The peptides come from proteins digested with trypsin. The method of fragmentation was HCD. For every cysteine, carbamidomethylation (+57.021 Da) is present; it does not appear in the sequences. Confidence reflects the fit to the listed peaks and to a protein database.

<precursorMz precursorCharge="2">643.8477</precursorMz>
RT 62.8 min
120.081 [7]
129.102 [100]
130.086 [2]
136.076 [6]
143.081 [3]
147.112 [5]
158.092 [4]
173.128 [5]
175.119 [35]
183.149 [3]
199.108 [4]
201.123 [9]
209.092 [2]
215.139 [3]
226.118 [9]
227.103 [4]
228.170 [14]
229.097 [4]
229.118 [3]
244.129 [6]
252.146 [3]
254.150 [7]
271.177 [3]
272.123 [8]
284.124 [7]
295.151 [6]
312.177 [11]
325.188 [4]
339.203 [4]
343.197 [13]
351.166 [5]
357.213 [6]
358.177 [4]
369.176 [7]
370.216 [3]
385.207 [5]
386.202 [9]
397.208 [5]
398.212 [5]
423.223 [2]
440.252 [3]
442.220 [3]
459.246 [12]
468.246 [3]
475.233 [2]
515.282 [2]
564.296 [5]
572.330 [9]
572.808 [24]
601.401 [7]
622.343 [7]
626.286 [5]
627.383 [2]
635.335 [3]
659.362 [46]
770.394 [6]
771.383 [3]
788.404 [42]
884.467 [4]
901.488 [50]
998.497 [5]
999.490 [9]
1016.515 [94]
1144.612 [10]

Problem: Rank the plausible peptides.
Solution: (+43.01)-VKDLESLFHR
Assignment confidence: high, 99%
Could also be: none close

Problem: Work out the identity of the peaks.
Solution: Imm-F at 120.081 | b1 at 143.081 | y1-NH3 at 158.092 | SL-CO internal at 173.128 | y1 at 175.119 | SL internal at 201.123 | DL internal at 229.118 | KD internal at 244.129 | b2-NH3 at 254.150 | b2 at 271.177 | y2-NH3 at 295.151 | y2 at 312.177 | KDL internal at 357.213 | b3-NH3 at 369.176 | b3 at 386.202 | y3-NH3 at 442.220 | y3 at 459.246 | y9-NH3++ at 564.296 | y4 at 572.330 | y9++ at 572.808 | prec-NH3++ at 635.335 | y5 at 659.362 | y6-H2O at 770.394 | y6-NH3 at 771.383 | y6 at 788.404 | y7-NH3 at 884.467 | y7 at 901.488 | y8-H2O at 998.497 | y8-NH3 at 999.490 | y8 at 1016.515 | y9 at 1144.612